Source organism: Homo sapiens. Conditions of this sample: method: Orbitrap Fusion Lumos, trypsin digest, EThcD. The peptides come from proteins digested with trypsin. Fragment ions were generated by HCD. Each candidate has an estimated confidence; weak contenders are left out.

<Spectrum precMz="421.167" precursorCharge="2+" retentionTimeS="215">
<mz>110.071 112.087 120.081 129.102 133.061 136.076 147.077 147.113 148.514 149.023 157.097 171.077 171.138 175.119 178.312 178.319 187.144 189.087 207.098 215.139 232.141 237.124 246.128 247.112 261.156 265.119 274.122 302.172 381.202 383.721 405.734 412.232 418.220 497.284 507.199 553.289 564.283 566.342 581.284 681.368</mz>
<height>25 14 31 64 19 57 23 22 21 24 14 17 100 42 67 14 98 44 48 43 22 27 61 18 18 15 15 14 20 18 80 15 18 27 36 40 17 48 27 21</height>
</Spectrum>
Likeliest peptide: NGYC[+57.0215]DGR
ID confidence: 40%
Matched peaks:
* 175.119 = y1
* 232.141 = y2
* 507.199 = y4
* 112.087 = imm(R-NH3)
* 136.076 = imm(Y)